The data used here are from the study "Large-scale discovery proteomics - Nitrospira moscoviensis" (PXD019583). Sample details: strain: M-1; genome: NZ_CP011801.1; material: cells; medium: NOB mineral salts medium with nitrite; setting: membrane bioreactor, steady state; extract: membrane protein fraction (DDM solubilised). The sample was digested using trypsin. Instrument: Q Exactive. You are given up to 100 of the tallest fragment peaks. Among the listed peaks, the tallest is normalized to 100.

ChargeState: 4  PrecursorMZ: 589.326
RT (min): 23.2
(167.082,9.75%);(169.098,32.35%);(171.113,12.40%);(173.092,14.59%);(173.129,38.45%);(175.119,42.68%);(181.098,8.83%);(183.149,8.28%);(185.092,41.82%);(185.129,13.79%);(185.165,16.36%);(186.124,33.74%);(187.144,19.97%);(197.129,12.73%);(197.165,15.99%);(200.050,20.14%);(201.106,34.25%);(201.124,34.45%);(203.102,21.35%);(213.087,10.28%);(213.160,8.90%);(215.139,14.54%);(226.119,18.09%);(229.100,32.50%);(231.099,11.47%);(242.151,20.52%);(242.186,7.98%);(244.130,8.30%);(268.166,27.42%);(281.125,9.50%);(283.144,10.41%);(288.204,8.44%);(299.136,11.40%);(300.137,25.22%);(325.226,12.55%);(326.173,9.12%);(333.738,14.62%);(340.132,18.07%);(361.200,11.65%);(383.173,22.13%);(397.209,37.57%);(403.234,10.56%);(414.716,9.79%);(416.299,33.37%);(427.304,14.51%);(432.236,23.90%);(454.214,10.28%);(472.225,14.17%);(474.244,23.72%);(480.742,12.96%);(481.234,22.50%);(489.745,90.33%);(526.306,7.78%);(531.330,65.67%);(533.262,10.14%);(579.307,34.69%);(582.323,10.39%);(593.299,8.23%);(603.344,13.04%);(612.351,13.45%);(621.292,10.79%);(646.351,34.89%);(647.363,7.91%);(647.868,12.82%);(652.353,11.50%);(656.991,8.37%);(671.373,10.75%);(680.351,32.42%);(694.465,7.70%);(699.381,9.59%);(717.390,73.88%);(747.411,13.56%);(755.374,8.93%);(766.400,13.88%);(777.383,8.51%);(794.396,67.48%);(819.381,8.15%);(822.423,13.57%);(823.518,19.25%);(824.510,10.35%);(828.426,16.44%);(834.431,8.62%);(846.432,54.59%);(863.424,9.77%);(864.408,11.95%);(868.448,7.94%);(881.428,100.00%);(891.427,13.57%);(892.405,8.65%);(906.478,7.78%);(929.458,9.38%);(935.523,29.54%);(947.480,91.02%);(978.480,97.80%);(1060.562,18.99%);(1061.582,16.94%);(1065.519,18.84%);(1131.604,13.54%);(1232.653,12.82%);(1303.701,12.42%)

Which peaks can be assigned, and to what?
m/z 226.119: int(ATA-18)
m/z 242.186: b2
m/z 244.130: int(ATA)
m/z 268.166: int(PAV)
m/z 300.137: int(PMA)
m/z 326.173: int(VEP)
m/z 397.209: int(PAVE)
m/z 414.716: y7-18(2+)
m/z 416.299: y3
m/z 427.304: b4
m/z 432.236: b13(3+)
m/z 472.225: int(PMATA)
m/z 474.244: y8(2+)
m/z 526.306: b10(2+)
m/z 531.330: y4
m/z 603.344: b12-18(2+)
m/z 612.351: b12(2+)
m/z 646.351: y5
m/z 647.868: b13(2+)
m/z 652.353: y12(2+)
m/z 694.465: b7
m/z 699.381: y6-18
m/z 717.390: y6
m/z 766.400: y14(2+)
m/z 823.518: b8
m/z 828.426: y7-18
m/z 846.432: y7
m/z 929.458: y8-18
m/z 947.480: y8
m/z 1060.562: y9
m/z 1131.604: y10
m/z 1232.653: y11
m/z 1303.701: y12

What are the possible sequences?
KIGKPAVEPMATALTEADDRLK
ID confidence: 99%
Likely co-fragmented peptide: ISPSNTFAWR (2+, m/z 589.80): y1 175.119, b2 201.124, y2 361.200, y4 579.307, y5 680.351, y6 794.396, y7 881.428, y8 978.480, y9 1065.519